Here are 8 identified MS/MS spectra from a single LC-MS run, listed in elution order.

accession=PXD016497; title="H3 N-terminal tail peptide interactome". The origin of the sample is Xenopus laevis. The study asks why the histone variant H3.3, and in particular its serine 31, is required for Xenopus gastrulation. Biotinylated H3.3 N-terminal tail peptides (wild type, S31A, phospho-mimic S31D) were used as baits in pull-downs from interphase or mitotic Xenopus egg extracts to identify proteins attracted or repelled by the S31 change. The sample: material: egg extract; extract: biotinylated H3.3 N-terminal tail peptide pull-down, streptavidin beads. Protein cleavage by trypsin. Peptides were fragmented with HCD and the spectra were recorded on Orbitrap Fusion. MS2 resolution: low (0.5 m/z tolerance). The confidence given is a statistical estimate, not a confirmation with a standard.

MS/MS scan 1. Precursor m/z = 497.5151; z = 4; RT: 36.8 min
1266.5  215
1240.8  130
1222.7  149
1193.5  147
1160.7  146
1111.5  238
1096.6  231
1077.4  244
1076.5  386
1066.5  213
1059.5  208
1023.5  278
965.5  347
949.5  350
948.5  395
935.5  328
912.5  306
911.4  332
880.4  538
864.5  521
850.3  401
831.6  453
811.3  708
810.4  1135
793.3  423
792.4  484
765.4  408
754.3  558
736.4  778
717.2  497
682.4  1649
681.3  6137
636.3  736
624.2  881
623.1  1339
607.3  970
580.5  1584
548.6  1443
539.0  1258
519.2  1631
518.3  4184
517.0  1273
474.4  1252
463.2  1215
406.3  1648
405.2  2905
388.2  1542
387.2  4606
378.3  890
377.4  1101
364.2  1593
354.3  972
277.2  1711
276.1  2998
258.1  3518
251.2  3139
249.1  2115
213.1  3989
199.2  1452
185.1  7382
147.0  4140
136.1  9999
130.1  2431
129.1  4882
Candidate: VILHLKEDQTEYLEEK
Estimated confidence: near certain, 99%
Elemental formula: C89H143N21O30
Precursor error: +0.2 ppm
Residues whose order the peaks leave open: V1-I2, L5-D8
Marked peaks:
mz,ion
129.1,y1-H2O
136.1,Y immonium
147.0,y1
185.1,a2
213.1,b2
258.1,y2-H2O
276.1,y2
405.2,y3
463.2,b4
518.3,y4
519.2,y4 13C
539.0,b9²⁺
580.5,b10-H2O²⁺
681.3,y5
682.4,y5 13C
810.4,y6
811.3,y6 13C
831.6,y13²⁺
911.4,y7
935.5,y15-H2O²⁺
948.5,b8
1059.5,b9-NH3
1076.5,b9
1077.4,b9 13C
1160.7,b10-NH3
1266.5,y10-NH3

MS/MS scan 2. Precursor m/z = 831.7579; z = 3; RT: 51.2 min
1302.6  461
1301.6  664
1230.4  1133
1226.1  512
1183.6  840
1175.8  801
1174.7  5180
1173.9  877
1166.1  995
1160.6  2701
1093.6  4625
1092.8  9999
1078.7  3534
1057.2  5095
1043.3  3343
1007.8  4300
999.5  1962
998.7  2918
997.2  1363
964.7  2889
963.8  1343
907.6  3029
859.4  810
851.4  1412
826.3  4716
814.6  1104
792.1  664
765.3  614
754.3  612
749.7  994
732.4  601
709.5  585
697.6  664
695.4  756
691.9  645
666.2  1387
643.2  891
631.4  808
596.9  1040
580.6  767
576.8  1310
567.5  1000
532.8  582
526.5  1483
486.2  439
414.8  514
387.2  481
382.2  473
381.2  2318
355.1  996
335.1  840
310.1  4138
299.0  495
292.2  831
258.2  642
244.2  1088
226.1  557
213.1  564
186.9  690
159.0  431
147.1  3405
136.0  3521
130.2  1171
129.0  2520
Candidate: RVTEEGGELSNEERNLLSVAYK
Estimated confidence: near certain, 99%
Elemental formula: C105H173N31O39
Precursor error: +0.5 ppm
Residues whose order the peaks leave open: R1-E4, E5-E12, E13-N15
Marked peaks:
mz,ion
136.0,Y immonium
147.1,y1
292.2,y2-H2O
310.1,y2
381.2,y3
382.2,y3 13C
486.2,b4
596.9,y10²⁺
709.5,y12-H2O²⁺
851.4,b15²⁺
907.6,y8 or b16²⁺
963.8,b17²⁺
998.7,b18-H2O²⁺
1007.8,b18²⁺
1057.2,b19²⁺
1092.8,b20²⁺
1173.9,b21²⁺
1301.6,b12
1302.6,b12 13C

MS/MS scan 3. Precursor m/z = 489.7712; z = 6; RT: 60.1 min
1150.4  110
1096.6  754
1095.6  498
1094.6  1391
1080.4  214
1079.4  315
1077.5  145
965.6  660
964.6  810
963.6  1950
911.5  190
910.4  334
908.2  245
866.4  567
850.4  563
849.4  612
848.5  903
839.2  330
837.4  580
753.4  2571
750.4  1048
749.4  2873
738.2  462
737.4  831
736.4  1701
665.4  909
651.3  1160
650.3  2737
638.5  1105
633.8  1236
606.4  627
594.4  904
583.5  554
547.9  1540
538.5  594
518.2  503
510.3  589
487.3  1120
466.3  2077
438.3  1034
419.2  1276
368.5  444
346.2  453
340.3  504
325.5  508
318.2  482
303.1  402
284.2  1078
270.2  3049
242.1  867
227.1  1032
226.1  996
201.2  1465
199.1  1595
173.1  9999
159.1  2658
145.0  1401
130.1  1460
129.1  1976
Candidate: RIPVQAVWAGWGHASENPKLPELLHK
Estimated confidence: very likely, 90%
Elemental formula: C136H209N39O34
Precursor error: +0.4 ppm
Residues whose order the peaks leave open: R1-I2, P3-V4, V7-A9, G10-L20, P21-E22, H25-K26
Marked peaks:
mz,ion
129.1,a1 or y1-H2O
159.1,W immonium
199.1,y3²⁺
242.1,a2
270.2,b2
284.2,y2
438.3,a4
466.3,b4
510.3,y4
594.4,b5
638.5,y17³⁺
665.4,b6
736.4,y6
737.4,y6 13C

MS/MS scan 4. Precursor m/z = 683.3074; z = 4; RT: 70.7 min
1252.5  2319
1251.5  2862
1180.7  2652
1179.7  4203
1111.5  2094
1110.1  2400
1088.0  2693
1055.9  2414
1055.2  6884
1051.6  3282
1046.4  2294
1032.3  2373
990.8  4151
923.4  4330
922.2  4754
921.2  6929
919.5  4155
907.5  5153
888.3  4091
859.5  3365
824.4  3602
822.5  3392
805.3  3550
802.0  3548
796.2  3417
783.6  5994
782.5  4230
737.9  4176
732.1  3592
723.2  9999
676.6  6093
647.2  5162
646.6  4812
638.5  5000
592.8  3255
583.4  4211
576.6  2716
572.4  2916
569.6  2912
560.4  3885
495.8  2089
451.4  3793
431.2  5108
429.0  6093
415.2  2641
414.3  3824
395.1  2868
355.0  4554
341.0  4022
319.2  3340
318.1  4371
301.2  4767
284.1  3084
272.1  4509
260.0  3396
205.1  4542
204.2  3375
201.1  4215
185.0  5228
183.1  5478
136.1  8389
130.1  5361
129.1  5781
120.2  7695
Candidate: NGFGFVEFDDHRDADDAVYELNGK
Estimated confidence: near certain, 99%
Elemental formula: C120H168N32O42
Precursor error: +0.4 ppm
Residues whose order the peaks leave open: N1-V6, F8-D9, H11-D16, G23-K24
Marked peaks:
mz,ion
120.2,F immonium
136.1,Y immonium
204.2,y2
318.1,y3
431.2,y4
560.4,y5
723.2,y6
802.0,y14²⁺
822.5,y7
859.5,y15²⁺
919.5,b16²⁺
990.8,y17²⁺
1046.4,y18-NH3²⁺ or y18-H2O²⁺
1055.2,y18²⁺
1111.5,b10-NH3

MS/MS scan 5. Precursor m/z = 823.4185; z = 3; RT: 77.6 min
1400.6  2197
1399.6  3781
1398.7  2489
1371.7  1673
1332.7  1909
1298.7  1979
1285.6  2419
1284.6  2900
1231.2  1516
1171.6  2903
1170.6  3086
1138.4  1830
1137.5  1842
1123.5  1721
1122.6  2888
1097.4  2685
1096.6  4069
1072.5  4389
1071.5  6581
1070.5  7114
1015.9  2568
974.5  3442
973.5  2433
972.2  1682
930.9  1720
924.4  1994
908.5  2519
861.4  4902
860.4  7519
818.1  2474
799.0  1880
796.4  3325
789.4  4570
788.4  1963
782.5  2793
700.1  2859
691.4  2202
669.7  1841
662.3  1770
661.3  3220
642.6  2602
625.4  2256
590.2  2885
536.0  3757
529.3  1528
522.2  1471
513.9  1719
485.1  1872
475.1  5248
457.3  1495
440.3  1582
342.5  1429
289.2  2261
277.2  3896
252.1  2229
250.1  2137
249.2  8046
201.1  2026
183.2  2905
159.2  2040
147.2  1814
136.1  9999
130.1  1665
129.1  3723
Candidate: YLYVDRNFVNNPLAQADWAAK
Estimated confidence: near certain, 99%
Elemental formula: C114H166N30O32
Precursor error: +2.1 ppm
Residues whose order the peaks leave open: Y1-L2, V4-N7, F8-V9
Marked peaks:
mz,ion
129.1,y1-H2O
136.1,Y immonium
147.2,y1
159.2,W immonium
201.1,y2-NH3
249.2,a2
277.2,b2
289.2,y3
440.3,b3
457.3,y4-H2O
475.1,y4
536.0,y10²⁺
590.2,y5
661.3,y6
662.3,y6 13C
700.1,b11²⁺
789.4,y7
860.4,y8
861.4,y8 13C
924.4,b7
930.9,b16-H2O²⁺
973.5,y9
1070.5,y10
1096.6,y19²⁺
1170.6,b9
1284.6,b10
1285.6,b10 13C
1298.7,y12
1398.7,b11

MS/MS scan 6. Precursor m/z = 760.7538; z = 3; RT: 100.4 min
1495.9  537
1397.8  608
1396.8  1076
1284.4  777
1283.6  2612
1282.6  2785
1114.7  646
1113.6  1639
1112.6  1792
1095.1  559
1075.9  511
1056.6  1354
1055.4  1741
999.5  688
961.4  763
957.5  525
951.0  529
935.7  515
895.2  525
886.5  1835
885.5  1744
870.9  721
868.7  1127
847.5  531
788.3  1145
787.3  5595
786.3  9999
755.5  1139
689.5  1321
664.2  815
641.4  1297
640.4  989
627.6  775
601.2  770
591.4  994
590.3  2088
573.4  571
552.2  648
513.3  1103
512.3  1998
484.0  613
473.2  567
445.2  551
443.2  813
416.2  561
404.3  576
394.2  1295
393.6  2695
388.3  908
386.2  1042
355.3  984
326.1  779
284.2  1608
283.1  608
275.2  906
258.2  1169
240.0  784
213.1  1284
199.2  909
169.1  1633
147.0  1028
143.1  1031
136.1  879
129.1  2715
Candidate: KFPDLPGLEDLGIVPVSVEQK
Estimated confidence: near certain, 99%
Elemental formula: C105H170N24O32
Precursor error: -0.8 ppm
Residues whose order the peaks leave open: K1-L5, P6-G7, L8-D10, P15-V16, S17-V18
Marked peaks:
mz,ion
147.0,y1
258.2,b2-H2O or y2-NH3
275.2,y2
355.3,b3-H2O
386.2,y3-H2O
404.3,y3
443.2,y8²⁺
590.3,y5
591.4,y5 13C
601.2,b5
689.5,y6 or b13-H2O²⁺
755.5,b7
786.3,y7
787.3,y7 13C
885.5,y8
1055.4,y10
1056.6,y10 13C
1112.6,b10
1282.6,b12

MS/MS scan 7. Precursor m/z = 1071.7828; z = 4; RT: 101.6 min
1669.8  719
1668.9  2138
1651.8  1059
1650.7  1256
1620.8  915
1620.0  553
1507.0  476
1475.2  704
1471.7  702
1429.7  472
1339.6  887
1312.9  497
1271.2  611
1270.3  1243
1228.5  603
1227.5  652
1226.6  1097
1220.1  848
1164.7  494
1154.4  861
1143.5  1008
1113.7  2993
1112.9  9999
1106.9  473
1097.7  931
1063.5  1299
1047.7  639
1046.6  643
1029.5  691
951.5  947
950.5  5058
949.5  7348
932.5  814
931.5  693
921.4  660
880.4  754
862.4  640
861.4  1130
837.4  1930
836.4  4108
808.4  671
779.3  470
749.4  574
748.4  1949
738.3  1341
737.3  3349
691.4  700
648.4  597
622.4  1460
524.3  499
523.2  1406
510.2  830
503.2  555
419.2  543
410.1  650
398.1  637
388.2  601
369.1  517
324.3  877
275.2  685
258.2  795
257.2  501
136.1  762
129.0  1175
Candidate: HSNALVDVLPPEADSSITMLTADQKPDVLYSDIGGMDIQK
Estimated confidence: near certain, 99%
Elemental formula: C185H299N47O65S2
Precursor error: +1.0 ppm
Residues whose order the peaks leave open: H1-A4, E12-I17, T21-K25, P26-V28, S31-D32, G35-M36, Q39-K40
Marked peaks:
mz,ion
129.0,y1-H2O
136.1,Y immonium
257.2,y2-H2O
258.2,y2-NH3
275.2,y2
369.1,b7²⁺
388.2,y3
410.1,b4
503.2,y4
523.2,b5
524.3,b5 13C
622.4,b6
691.4,y6
737.3,b7
738.3,b7 13C
748.4,y7
749.4,y7 13C
808.4,a8
836.4,b8
837.4,b8 13C
861.4,y8
862.4,y8 13C
931.5,b9-H2O
932.5,b9-NH3
949.5,b9
950.5,b9 13C
1029.5,b10-NH3
1046.6,b10
1063.5,y10
1097.7,y20²⁺
1112.9,y31³⁺
1143.5,b11
1154.4,y21²⁺
1220.1,y22²⁺
1226.6,y11
1227.5,y11 13C
1270.3,y23²⁺
1339.6,y12
1620.0,y30²⁺
1650.7,y15
1651.8,y15 13C

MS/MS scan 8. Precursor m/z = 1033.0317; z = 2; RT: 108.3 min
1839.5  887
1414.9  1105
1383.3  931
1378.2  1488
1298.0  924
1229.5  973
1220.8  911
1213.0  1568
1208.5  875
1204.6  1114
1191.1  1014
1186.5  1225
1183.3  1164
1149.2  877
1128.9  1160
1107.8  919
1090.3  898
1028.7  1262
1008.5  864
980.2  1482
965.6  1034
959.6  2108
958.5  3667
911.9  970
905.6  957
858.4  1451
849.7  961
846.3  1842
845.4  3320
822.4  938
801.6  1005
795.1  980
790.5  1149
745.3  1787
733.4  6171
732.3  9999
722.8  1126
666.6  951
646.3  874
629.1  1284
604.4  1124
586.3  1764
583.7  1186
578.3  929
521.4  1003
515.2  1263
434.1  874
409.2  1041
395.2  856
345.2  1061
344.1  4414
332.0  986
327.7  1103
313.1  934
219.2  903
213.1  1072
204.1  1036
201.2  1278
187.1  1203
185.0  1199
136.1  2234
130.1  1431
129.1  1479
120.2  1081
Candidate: DLDVSEYDAVIIPGGFGVAK
Estimated confidence: very likely, 90%
Elemental formula: C94H145N21O31
Precursor error: +3.5 ppm
Residues whose order the peaks leave open: D1-D3, V4-Y7, P13-G14, F16-K20
Marked peaks:
mz,ion
120.2,F immonium
129.1,y1-H2O
136.1,Y immonium
201.2,a2 or y2-NH3
344.1,b3
521.4,y5
578.3,y6
732.3,y8
733.4,y8 13C
822.4,b7
845.4,y9
846.3,y9 13C
958.5,y10
959.6,y10 13C
1008.5,b9
1128.9,y12